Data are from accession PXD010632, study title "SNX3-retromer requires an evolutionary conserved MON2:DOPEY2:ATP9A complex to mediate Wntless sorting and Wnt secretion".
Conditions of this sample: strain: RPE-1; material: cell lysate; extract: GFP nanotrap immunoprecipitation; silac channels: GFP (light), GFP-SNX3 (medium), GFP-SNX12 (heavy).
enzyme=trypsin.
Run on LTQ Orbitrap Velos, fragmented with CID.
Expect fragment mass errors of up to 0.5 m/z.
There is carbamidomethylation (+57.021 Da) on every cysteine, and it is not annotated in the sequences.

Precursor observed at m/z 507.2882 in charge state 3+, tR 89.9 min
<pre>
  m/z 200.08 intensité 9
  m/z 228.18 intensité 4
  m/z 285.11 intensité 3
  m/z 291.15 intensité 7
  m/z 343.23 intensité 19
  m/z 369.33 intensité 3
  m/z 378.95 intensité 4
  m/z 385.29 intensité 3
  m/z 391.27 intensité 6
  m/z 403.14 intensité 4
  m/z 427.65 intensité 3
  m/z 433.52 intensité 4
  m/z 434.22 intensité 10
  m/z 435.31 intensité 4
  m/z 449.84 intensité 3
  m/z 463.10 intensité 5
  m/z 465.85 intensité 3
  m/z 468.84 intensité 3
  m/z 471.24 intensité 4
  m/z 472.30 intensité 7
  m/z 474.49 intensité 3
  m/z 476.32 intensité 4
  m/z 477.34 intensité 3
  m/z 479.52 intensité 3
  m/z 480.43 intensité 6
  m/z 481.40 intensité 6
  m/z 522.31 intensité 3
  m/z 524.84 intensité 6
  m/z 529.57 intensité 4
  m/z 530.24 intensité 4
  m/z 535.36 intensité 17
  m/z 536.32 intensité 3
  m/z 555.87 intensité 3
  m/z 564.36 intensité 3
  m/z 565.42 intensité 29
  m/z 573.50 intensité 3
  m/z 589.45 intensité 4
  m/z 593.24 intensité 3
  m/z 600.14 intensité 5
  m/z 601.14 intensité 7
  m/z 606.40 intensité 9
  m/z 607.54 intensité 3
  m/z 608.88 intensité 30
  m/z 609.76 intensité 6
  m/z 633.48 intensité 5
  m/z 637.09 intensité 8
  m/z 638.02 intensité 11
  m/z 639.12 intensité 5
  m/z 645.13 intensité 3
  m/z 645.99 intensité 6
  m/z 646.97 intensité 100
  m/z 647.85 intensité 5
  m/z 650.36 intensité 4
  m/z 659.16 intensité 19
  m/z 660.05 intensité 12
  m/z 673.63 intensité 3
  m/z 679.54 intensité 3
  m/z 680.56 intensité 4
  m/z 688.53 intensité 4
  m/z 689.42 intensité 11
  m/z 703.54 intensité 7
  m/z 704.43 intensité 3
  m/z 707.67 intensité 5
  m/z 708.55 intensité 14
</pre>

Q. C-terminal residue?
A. Lysine, written K.

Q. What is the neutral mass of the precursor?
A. 1518.843 Da, the result of (m/z minus 1.00728) times 3.

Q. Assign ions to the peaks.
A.
  476.32 y4
  565.42 y12^2+
  646.97 y13^2+ +Y
  200.08 a2
  434.22 a4

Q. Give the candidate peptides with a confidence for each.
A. NLYAANGIGAVLAHK(+8.01), probability 0.95